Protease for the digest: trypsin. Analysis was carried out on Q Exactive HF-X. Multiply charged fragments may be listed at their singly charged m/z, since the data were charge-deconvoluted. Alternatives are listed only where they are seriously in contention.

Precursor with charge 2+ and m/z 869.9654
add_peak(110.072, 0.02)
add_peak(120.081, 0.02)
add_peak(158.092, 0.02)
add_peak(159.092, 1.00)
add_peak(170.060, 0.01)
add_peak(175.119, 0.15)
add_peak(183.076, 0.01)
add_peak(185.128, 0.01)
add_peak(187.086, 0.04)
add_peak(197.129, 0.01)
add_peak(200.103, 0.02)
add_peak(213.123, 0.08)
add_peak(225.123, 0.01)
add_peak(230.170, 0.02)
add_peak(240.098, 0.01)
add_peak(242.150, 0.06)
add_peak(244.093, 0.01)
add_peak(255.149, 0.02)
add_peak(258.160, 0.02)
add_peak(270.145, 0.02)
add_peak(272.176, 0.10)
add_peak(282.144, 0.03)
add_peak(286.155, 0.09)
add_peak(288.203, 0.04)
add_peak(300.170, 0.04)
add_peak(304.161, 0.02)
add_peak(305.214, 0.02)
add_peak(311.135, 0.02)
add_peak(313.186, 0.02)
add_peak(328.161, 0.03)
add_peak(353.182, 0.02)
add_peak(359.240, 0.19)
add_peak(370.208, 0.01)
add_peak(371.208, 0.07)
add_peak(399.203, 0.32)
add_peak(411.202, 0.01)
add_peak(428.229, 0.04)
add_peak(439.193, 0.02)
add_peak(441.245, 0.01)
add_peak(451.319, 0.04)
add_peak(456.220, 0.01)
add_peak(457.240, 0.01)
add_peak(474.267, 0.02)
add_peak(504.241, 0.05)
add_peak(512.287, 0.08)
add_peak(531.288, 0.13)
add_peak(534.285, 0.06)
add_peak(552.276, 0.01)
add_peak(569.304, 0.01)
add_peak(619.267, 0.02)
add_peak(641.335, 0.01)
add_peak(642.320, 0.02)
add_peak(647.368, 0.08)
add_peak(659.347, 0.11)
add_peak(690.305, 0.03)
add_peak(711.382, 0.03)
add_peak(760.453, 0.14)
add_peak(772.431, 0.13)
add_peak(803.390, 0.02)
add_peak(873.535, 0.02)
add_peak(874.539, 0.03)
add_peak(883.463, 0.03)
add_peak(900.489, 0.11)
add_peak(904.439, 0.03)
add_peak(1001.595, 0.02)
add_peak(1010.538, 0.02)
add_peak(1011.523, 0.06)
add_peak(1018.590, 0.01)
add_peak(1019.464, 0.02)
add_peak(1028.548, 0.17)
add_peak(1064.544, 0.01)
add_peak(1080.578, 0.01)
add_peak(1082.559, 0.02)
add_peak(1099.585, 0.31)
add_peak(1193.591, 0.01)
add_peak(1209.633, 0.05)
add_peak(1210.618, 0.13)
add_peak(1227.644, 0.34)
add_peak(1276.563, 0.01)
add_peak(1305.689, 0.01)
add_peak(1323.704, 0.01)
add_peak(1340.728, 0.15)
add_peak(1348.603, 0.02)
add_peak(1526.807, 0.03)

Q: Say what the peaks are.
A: 158.092 -> y1-NH3; 159.092 -> Imm-W; 175.119 -> y1; 185.128 -> a2; 200.103 -> internal QA; 213.123 -> b2; 242.150 -> internal IQ; 244.093 -> internal GDA; 258.160 -> internal VW-CO; 272.176 -> internal WI-CO; 286.155 -> internal VW; 288.203 -> y2; 300.170 -> internal WI; 313.186 -> internal IQA; 328.161 -> internal QAQ; 359.240 -> y3; 370.208 -> internal QQL; 371.208 -> a3; 399.203 -> b3; 428.229 -> internal WIQ; 441.245 -> internal IQAQ; 456.220 -> internal QAQQ; 457.240 -> y4-NH3; 474.267 -> y4; 512.287 -> b4; 531.288 -> y5; 641.335 -> y6-H2O; 642.320 -> y6-NH3; 659.347 -> y6; 711.382 -> b6; 772.431 -> y7; 883.463 -> y8-NH3; 900.489 -> y8; 1010.538 -> y9-H2O; 1011.523 -> y9-NH3; 1028.548 -> y9; 1080.578 -> b9; 1082.559 -> y10-NH3; 1099.585 -> y10; 1209.633 -> y11-H2O; 1210.618 -> y11-NH3; 1227.644 -> y11; 1323.704 -> y12-NH3; 1340.728 -> y12; 1526.807 -> y13

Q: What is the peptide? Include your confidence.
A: [Acetyl]-AVWIQAQQLQGDALR, 0.99

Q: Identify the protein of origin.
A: Signal transducer and activator of transcription 5B-like (LOC103055715, A0A9F2WGR4), residues 2 to 16.

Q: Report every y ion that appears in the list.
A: y1, y2, y3, y4, y5, y6, y7, y8, y9, y10, y11, y12 and y13.